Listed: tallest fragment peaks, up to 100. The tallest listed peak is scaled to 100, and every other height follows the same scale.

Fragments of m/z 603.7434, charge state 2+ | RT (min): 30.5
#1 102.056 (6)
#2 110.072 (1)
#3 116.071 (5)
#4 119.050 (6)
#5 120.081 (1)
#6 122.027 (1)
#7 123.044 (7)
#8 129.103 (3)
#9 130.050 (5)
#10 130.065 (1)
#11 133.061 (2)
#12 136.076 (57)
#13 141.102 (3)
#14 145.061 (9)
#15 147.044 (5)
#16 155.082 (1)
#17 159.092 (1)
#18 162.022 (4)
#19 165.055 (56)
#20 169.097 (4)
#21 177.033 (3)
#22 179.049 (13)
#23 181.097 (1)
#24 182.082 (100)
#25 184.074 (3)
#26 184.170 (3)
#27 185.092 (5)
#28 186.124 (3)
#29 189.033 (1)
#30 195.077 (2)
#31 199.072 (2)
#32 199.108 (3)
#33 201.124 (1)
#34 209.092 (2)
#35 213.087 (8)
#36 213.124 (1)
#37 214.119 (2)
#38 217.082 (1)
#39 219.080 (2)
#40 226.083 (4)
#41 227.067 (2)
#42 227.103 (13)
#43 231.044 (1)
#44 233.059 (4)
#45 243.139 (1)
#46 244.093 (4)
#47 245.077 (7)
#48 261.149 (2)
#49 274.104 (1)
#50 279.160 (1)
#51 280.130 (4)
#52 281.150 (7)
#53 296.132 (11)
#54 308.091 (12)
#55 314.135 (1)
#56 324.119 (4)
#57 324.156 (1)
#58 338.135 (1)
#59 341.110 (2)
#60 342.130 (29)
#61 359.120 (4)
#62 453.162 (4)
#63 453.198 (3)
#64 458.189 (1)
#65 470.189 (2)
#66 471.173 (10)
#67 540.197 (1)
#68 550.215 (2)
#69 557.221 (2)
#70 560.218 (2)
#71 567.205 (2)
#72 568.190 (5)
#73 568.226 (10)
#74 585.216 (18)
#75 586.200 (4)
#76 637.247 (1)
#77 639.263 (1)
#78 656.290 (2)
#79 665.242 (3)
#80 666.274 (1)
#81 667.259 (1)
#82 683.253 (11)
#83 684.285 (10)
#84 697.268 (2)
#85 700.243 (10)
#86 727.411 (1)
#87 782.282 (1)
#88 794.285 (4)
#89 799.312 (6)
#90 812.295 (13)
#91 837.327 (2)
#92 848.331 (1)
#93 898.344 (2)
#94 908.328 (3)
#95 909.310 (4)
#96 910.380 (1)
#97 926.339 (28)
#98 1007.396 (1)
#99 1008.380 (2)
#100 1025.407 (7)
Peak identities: 182.082 y(1)+ | 281.150 y(2)+ | 639.263 y(5)+ | 213.087 b(2)+ | 342.130 b(3)+ | 568.226 b(5)+ | 683.253 b(6)+ | 812.295 b(7)+ | 926.339 b(8)+ | 1025.407 b(9)+ | 848.331 y(7)-NH3+ | 195.077 b(2)-H2O+ | 324.119 b(3)-H2O+ | 550.215 b(5)-H2O+ | 665.242 b(6)-H2O+ | 794.285 b(7)-H2O+ | 908.328 b(8)-H2O+ | 909.310 b(8)-NH3+ | 1007.396 b(9)-H2O+ | 1008.380 b(9)-NH3+ | 185.092 a(2)+ | 314.135 a(3)+ | 898.344 a(8)+ | 186.124 int NV-CO | 199.108 int PE-CO | 209.092 int PE-H2O | 214.119 int NV | 217.082 int ED-CO | 226.083 int EN-H2O | 227.067 int ED-H2O | 227.103 int PE | 244.093 int EN | 245.077 int ED | 324.156 int PEP | 341.110 int DEN-H2O | 359.120 int DEN | 453.198 int PEPE | 458.189 int DENV | 471.173 int EPED | 585.216 int PEDEN | 684.285 int PEDENV | 697.268 int PEPEDE | 102.056 imm. E | 136.076 imm. Y
Best hit: DPEPEDENVY, 99%
Mass error: -0.1 ppm; Bond coverage: 7 of 9; Protein match: NADH dehydrogenase [ubiquinone] 1 beta subcomplex subunit 11, mitochondrial (Ndufb11, O09111); Taxon: Mus musculus; Residues the ladder does not order: D1-P2, P4-E5

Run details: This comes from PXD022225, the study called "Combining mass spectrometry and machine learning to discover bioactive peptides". Species sampled: Mus musculus. Experimental condition: material: liver; strain: C57BL/KS; genotype: Lepr db/+; health: lean control; time: age 15 weeks. Proteolytic digestion was not part of the sample preparation. Method used for fragmentation: HCD.